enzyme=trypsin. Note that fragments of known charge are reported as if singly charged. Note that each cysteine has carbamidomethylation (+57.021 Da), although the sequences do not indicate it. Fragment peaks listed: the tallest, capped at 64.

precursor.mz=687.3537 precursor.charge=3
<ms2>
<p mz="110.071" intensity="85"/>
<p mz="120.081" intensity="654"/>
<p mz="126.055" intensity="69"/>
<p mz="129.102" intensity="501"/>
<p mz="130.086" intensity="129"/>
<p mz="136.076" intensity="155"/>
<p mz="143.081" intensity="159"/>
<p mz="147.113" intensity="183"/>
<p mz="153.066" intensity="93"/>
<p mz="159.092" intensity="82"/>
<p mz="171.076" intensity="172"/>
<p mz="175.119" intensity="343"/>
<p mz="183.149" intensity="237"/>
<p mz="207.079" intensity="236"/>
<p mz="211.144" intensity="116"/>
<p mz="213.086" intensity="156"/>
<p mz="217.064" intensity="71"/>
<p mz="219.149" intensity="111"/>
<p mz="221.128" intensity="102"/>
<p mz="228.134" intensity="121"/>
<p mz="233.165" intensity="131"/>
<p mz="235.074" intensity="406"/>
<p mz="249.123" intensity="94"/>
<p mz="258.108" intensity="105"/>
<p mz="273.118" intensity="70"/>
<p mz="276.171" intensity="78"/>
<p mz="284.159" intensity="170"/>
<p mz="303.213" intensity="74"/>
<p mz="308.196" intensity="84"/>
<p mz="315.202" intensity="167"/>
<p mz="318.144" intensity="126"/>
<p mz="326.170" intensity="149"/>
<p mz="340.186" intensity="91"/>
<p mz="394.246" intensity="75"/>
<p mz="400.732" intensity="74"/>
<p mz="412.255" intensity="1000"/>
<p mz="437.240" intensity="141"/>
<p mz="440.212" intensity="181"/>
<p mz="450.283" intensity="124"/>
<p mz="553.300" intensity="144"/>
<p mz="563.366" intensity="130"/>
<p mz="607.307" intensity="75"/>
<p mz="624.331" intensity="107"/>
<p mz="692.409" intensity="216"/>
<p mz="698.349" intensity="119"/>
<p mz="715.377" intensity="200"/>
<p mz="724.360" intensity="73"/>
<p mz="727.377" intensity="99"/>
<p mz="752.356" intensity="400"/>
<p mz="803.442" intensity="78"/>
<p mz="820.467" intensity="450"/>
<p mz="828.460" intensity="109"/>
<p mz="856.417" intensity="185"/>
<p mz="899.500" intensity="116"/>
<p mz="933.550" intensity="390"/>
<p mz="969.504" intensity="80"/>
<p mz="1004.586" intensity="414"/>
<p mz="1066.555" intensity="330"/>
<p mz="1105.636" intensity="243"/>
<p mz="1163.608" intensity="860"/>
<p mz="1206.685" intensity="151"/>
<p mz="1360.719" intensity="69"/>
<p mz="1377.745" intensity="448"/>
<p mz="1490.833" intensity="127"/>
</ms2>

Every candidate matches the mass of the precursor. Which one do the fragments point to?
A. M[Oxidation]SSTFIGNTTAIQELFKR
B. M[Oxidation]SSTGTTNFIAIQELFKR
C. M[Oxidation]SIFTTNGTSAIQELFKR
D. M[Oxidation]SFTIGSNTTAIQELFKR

Selected: A, M[Oxidation]SSTFIGNTTAIQELFKR.

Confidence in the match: 99%
Peaks accounted for:
  120.081 imm. F
  171.076 b2-CH4SO
  175.119 y1
  207.079 a2
  217.064 b2-H2O
  235.074 b2
  258.108 b3-CH4SO
  273.118 int. GNT
  303.213 y2
  450.283 y3
  563.366 y4
  692.409 y5
  803.442 y6-NH3
  820.467 y6
  933.550 y7
  1004.586 y8
  1105.636 y9
  1206.685 y10
  1360.719 y12-NH3
  1377.745 y12
  1490.833 y13